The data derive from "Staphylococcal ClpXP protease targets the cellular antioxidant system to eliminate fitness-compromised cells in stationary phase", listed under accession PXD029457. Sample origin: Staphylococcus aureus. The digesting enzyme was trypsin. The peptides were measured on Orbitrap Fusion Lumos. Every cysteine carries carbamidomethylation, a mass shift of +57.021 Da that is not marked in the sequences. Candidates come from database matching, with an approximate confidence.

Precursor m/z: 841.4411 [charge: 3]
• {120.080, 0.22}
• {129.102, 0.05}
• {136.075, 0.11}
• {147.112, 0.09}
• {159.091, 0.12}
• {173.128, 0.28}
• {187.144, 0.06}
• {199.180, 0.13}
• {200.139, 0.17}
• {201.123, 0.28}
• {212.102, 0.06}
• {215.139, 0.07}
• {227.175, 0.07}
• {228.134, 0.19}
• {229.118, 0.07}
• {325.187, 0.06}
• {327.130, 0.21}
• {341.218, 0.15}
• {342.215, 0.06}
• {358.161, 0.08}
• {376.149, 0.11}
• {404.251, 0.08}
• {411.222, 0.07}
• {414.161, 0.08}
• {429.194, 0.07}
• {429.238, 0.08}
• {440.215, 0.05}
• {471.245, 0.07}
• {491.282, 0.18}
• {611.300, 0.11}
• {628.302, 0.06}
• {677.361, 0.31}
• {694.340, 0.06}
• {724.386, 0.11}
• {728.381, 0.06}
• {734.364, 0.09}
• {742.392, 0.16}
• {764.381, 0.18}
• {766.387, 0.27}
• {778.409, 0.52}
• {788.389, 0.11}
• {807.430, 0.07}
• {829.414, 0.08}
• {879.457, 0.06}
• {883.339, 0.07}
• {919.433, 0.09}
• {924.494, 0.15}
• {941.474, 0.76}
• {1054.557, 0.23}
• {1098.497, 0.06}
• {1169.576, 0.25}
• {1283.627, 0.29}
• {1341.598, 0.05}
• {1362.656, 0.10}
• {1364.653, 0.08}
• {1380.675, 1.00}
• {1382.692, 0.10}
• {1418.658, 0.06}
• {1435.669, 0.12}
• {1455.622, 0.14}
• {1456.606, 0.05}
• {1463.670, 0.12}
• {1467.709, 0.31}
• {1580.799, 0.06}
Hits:
1. SLLDIEAVTLSPNDLYTWSSGIK: 0.99
Precursor error: +2.5 ppm
Neutral mass: 2521.301 Da
Ions assigned:
• {120.080, 0.22} "unassigned"
• {129.102, 0.05} "y1-H2O+"
• {136.075, 0.11} "imm. Y"
• {147.112, 0.09} "y1+"
• {159.091, 0.12} "imm. W"
• {173.128, 0.28} "a2+"
• {187.144, 0.06} "internal-TL-CO"
• {199.180, 0.13} "internal-LL-CO"
• {200.139, 0.17} "unassigned"
• {201.123, 0.28} "b2+"
• {212.102, 0.06} "internal-PN"
• {215.139, 0.07} "internal-TL"
• {227.175, 0.07} "internal-LL"
• {228.134, 0.19} "unassigned"
• {229.118, 0.07} "internal-LD"
• {325.187, 0.06} "unassigned"
• {327.130, 0.21} "internal-PND"
• {341.218, 0.15} "unassigned"
• {342.215, 0.06} "unassigned"
• {358.161, 0.08} "internal-DIE"
• {376.149, 0.11} "unassigned"
• {404.251, 0.08} "y4+"
• {411.222, 0.07} "b4-H2O+"
• {414.161, 0.08} "internal-SPND"
• {429.194, 0.07} "unassigned"
• {429.238, 0.08} "b4+"
• {440.215, 0.05} "internal-PNDL"
• {471.245, 0.07} "y8++"
• {491.282, 0.18} "y5+"
• {611.300, 0.11} "unassigned"
• {628.302, 0.06} "unassigned"
• {677.361, 0.31} "y6+"
• {694.340, 0.06} "unassigned"
• {724.386, 0.11} "b7-H2O+"
• {728.381, 0.06} "unassigned"
• {734.364, 0.09} "y13++"
• {742.392, 0.16} "b7+"
• {764.381, 0.18} "unassigned"
• {766.387, 0.27} "unassigned"
• {778.409, 0.52} "y7+"
• {788.389, 0.11} "unassigned"
• {807.430, 0.07} "unassigned"
• {829.414, 0.08} "unassigned"
• {879.457, 0.06} "unassigned"
• {883.339, 0.07} "unassigned"
• {919.433, 0.09} "unassigned"
• {924.494, 0.15} "b9-H2O+"
• {941.474, 0.76} "y8+"
• {1054.557, 0.23} "y9+"
• {1098.497, 0.06} "unassigned"
• {1169.576, 0.25} "y10+"
• {1283.627, 0.29} "y11+"
• {1341.598, 0.05} "unassigned"
• {1362.656, 0.10} "y12-H2O+"
• {1364.653, 0.08} "unassigned"
• {1380.675, 1.00} "y12+"
• {1382.692, 0.10} "unassigned"
• {1418.658, 0.06} "unassigned"
• {1435.669, 0.12} "unassigned"
• {1455.622, 0.14} "unassigned"
• {1456.606, 0.05} "unassigned"
• {1463.670, 0.12} "unassigned"
• {1467.709, 0.31} "y13+"
• {1580.799, 0.06} "y14+"